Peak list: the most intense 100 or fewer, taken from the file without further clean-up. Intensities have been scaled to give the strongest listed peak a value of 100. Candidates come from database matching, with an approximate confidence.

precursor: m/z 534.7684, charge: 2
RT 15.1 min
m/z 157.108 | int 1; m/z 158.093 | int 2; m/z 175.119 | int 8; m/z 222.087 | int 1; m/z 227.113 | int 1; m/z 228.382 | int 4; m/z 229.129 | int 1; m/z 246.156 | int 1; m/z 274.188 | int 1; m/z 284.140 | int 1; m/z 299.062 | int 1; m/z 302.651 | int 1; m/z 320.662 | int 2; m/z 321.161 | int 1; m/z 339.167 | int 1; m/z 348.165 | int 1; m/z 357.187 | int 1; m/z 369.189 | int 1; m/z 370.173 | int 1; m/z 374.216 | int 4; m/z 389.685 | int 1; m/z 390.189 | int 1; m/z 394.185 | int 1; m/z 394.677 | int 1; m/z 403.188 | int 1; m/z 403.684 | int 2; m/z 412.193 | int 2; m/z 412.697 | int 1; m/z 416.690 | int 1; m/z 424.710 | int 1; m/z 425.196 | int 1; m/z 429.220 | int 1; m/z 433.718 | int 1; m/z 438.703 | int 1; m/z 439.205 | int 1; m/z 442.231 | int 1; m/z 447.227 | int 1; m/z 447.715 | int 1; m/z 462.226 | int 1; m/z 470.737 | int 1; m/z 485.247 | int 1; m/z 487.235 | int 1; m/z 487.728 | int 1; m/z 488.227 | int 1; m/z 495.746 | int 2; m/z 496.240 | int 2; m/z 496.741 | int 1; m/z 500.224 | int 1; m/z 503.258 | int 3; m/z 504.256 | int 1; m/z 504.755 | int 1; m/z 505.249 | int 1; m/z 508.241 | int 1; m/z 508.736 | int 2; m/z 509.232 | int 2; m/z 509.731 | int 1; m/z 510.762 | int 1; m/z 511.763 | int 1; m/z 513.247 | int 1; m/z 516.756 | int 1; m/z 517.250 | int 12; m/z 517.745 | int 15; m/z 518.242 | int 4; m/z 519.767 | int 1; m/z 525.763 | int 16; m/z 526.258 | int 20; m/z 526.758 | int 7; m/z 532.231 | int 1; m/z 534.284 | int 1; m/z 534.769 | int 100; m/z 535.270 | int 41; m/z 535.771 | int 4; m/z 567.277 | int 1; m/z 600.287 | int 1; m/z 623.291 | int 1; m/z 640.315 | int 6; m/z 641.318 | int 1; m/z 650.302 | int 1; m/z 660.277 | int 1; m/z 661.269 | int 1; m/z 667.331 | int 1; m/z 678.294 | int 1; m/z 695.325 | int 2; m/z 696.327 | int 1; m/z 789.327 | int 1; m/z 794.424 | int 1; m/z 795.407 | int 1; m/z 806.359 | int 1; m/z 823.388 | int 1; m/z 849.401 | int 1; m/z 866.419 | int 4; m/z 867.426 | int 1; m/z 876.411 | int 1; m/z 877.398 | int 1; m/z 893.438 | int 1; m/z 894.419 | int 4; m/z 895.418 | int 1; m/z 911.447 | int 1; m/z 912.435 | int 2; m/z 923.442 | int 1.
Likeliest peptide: QGSRHEQAR, firm
Modified residues: none
Chemical formula: C41H69N19O15
Precursor error: +0.2 ppm
Matched intensity: 77%
Bonds covered: 7 of 8
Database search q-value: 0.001
Protein match: Filaggrin (FLG, P20930)
Protein's organism: Homo sapiens
Observed mass: 1067.522 Da
Residues the ladder does not order: S3-R4
Matched peaks: 175.119 [y1]; 246.156 [y2]; 374.216 [y3]; 503.258 [y4]; 640.315 [y5]; 320.662 [y5²⁺]; 442.231 [y7²⁺]; 470.737 [y8²⁺]; 429.220 [b4]; 695.325 [b6]; 348.165 [b6²⁺]; 823.388 [b7]; 412.193 [b7²⁺]; 894.419 [b8]; 447.715 [b8²⁺]; 157.108 [y1-H2O]; 229.129 [y2-NH3]; 357.187 [y3-NH3]; 485.247 [y4-H2O]; 623.291 [y5-NH3]; 866.419 [y7-NH3]; 433.718 [y7-NH3²⁺]; 923.442 [y8-NH3]; 462.226 [y8-NH3²⁺]; 678.294 [b6-NH3]; 806.359 [b7-NH3]; 403.188 [b7-H2O²⁺]; 403.684 [b7-NH3²⁺]; 876.411 [b8-H2O]; 877.398 [b8-NH3]; 438.703 [b8-H2O²⁺]; 439.205 [b8-NH3²⁺]; 158.093 [a2]; 667.331 [a6]; 525.763 [precursor-H2O²⁺]; 526.258 [precursor-NH3²⁺]; 534.769 [precursor²⁺]; 321.161 [y5²⁺ 13C]; 412.697 [b7²⁺ 13C]; 526.758 [precursor-NH3²⁺ 13C]; 535.270 [precursor²⁺ 13C]; 535.771 [precursor²⁺ 13C2]; 641.318 [y5 13C]; 696.327 [b6 13C]; 867.426 [y7-NH3 13C]; 895.418 [b8 13C]

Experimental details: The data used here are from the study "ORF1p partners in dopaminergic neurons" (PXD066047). Species in the dataset: Homo sapiens and Mus musculus. Sample details: material: differentiated dopaminergic neurons. Protease: trypsin. The mass spectrometer used was Orbitrap Exploris 480, with HCD as the fragmentation method.